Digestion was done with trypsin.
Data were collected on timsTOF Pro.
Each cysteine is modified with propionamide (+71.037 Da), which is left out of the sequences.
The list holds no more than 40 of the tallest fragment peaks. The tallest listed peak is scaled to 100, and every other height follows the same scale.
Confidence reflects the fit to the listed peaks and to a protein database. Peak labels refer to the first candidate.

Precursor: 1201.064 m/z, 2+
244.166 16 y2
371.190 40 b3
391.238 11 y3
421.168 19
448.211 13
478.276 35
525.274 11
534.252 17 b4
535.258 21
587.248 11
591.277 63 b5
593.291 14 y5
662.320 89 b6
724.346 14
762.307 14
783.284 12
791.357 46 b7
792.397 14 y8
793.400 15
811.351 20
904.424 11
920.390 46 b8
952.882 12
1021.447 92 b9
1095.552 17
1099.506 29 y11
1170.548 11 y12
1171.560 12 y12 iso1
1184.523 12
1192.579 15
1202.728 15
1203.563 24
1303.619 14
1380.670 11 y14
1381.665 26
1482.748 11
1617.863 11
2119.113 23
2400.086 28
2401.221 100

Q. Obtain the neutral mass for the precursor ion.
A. It comes to 2400.113 Da, via (m/z − 1.00728) × 2.

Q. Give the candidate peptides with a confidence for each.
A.
* (+42.01)-SLQYGAEETPLAGSYGAADSFPK 99%

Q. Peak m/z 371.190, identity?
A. You are looking at b3 at m/z 371.190, which corresponds to the first 3 residues (SLQ), charge 1+.

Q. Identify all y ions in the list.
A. y2, y3, y5, y8, y11, y12 and y14.

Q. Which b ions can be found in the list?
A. b3, b4, b5, b6, b7, b8 and b9.

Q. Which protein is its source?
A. Ras-related GTP-binding protein C (RRAGC, Q9HB90), residues 2 to 24.